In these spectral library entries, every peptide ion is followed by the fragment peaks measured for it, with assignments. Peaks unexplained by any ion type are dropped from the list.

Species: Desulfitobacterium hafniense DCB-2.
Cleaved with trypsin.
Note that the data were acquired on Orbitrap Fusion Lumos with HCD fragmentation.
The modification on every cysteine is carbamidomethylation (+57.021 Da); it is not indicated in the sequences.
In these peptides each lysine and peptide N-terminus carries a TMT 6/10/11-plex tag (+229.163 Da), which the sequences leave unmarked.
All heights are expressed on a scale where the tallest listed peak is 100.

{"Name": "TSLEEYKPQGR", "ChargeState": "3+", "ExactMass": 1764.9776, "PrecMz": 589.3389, "x": [230.173,457.256,655.883,655.381,789.427,660.384,175.121,718.900,440.230,418.255,531.340,489.296,331.221,952.496,718.398,136.077,583.670,553.817,1235.669,761.432,232.143], "rel_int": [100,33,31,26,24,22,17,15,14,13,13,12,12,10,10,10,8,8,6,6,6], "assignment": ["intact tag","y4","b7(2+) isotope","b7(2+)","b5","b4","y1","y10(2+) isotope","y4-NH3","b2","b3","y6(2+)","b1","b6","y10(2+)","imm Y","parent-NH3(3+)","y7(2+)","y8","a5","y2"]}
Match confidence: confident, 99%

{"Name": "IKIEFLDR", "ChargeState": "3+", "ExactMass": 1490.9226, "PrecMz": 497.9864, "x": [175.121,230.172,471.827,545.362,120.082,659.417,550.303,343.258,575.350,350.763,158.094,273.122,315.262,792.431,407.306,679.347,601.905,112.088,600.396], "rel_int": [100,64,46,24,20,18,16,15,12,11,11,10,10,9,8,8,7,5,5], "assignment": ["y1","intact tag","b4(2+)","b5(2+)","imm F","b7(2+)","y4","b1","y7(2+)","b2(2+)","y1-NH3","y2-NH3","a1","y6","b3(2+)","y5","b6(2+)","imm R-NH3","internal-KIE"]}
Match confidence: confident, 99%

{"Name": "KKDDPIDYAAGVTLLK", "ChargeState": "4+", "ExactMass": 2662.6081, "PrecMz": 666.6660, "x": [230.172,376.279,587.880,489.365,750.463,500.645,703.499,867.513,392.256,136.077,602.449,931.543,554.999,831.996,578.678,530.365,903.033,692.949,859.590], "rel_int": [100,83,83,70,59,54,37,31,30,29,24,24,22,18,15,12,12,8,7], "assignment": ["intact tag","y1","b4(2+)","y2","b7(2+)","b7(3+)","y4","b9(2+)","b4(3+)","imm Y","y3","b11(2+)","b8(3+)","b8(2+)","b9(3+)","b3(2+)","b10(2+)","b6(2+)","y6"]}
Match confidence: confident, 99%